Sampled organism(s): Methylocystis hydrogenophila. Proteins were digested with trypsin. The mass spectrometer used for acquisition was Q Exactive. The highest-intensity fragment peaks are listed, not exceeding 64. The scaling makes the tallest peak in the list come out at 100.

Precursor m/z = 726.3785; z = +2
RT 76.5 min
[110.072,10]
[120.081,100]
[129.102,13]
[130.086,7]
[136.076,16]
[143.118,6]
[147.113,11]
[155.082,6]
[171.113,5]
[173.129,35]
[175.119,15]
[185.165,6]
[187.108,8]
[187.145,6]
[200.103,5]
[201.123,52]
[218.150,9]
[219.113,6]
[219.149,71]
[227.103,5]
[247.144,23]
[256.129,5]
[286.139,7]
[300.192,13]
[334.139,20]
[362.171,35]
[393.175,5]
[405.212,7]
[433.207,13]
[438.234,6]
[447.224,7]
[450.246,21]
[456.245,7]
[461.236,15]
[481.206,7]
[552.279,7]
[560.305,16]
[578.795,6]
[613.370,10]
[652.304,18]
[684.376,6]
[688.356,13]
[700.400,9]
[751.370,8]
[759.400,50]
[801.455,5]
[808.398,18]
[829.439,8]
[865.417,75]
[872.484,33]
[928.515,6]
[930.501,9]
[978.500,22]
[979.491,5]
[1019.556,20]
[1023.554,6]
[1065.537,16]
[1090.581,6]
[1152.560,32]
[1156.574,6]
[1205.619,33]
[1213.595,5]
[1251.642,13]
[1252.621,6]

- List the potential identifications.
  SIVSSLGGVSN[+0.9840]GFAR
Estimated confidence: confident

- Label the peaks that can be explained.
  immonium F 120.081, internal-LG-28 143.118, internal-LG 171.113, a2 173.129, y1 175.119, internal-VS 187.108, b2 201.123, internal-FA 219.113, b3 300.192, y9(2+) 433.207, y4 450.246, b5-18 456.245, y6 652.304, y7 751.370, y8 808.398, y9 865.417, y10 978.500, y11 1065.537, y12 1152.560, y13 1251.642